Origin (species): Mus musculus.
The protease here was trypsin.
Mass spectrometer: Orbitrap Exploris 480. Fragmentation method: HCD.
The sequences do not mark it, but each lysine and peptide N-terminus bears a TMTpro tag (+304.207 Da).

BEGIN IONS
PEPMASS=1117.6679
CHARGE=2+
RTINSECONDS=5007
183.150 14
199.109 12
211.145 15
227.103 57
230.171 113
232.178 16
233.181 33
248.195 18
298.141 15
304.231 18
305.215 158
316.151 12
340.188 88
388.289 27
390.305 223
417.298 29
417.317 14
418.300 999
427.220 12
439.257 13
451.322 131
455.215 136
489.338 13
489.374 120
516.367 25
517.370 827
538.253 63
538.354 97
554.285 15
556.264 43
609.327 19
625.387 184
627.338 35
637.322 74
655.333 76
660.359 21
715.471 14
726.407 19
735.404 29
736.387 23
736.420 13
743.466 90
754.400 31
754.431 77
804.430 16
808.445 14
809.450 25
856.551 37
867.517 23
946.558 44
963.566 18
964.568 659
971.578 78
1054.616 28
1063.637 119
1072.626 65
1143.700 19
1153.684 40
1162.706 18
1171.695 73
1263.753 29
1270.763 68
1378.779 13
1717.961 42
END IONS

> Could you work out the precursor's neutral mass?
First m/z − 1.00728, then × 2: 2233.321 Da.

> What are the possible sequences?
  LVPELDTVVPLESSK (confidence 0.99)

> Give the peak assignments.
int PL-CO 183.150; int PE-CO 199.109; int PL 211.145; int PE 227.103; int DTV-H2O 298.141; intact tag 305.215; int DTV 316.151; int PEL 340.188; a1 390.305; b1 418.300; int PLES 427.220; int VPEL 439.257; y1 451.322; int PELD 455.215; a2 489.374; b2 517.370; y2 538.354; int PELDT 556.264; y3 625.387; int PELDTV 655.333; a4 715.471; y4-H2O 736.420; b4 743.466; y4 754.431; b5 856.551; y5 867.517; y6-H2O 946.558; y6 964.568; b6 971.578; b7-H2O 1054.616; y7 1063.637; b7 1072.626; a8 1143.700; b8-H2O 1153.684; y8 1162.706; b8 1171.695; y9 1263.753; b9 1270.763; y10 1378.779; y13 1717.961

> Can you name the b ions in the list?
b1, b2, b4, b5, b6, b7, b8 and b9.

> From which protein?
Propionyl-CoA carboxylase beta chain, mitochondrial (Pccb, Q99MN9), residues 300 to 314.

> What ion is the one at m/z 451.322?
It is y1 at m/z 451.322: the last residue (K), charge 1+.

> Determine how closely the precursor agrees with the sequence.
Referenced to the computed m/z of 1117.6606, the error is +6.5 ppm.